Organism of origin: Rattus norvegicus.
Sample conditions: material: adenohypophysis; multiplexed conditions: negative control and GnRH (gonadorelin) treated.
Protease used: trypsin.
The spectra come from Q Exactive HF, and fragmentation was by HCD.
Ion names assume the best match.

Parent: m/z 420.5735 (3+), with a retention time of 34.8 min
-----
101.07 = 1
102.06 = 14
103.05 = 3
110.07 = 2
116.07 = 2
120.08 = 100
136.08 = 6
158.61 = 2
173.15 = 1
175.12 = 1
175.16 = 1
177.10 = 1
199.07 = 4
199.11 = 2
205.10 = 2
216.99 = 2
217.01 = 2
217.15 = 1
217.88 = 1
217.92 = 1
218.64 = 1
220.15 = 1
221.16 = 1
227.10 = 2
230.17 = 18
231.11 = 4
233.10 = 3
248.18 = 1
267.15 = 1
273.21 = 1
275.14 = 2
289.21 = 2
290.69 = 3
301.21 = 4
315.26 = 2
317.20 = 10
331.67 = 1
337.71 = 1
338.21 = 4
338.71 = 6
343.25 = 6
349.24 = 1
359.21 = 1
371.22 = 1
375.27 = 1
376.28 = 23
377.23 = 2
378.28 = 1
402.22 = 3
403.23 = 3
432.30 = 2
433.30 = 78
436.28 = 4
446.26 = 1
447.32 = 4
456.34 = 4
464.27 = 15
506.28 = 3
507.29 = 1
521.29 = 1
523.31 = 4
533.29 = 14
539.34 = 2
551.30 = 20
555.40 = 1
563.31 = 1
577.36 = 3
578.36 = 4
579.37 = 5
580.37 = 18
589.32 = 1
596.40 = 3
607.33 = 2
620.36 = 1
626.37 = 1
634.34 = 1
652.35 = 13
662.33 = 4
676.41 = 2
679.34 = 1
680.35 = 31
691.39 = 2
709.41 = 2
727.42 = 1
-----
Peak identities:
E immonium	102.06
F immonium	120.08
int. FG-CO	177.10
int. FG	205.10
y2++	217.15
cleaved tag	230.17
a1+	289.21
y3++	290.69
b1+	317.20
y1+	376.28
y2+	433.30
a2+	436.28
b2-H2O+	446.26
b2+	464.27
a3+	523.31
b3-H2O+	533.29
b3+	551.30
y3+	580.37
a4+	652.35
b4-H2O+	662.33
b4+	680.35
y4-H2O+	691.39
y4+	709.41
Peptide call: [+229.1629]-SFSEFGK[+229.1629] - 0.99
Mods: a TMT 6/10/11-plex tag on the N-terminus and a TMT 6/10/11-plex tag on K7 | Intensity explained: 74% | Neutral mass: 1258.699 Da | Residues the ladder does not order: none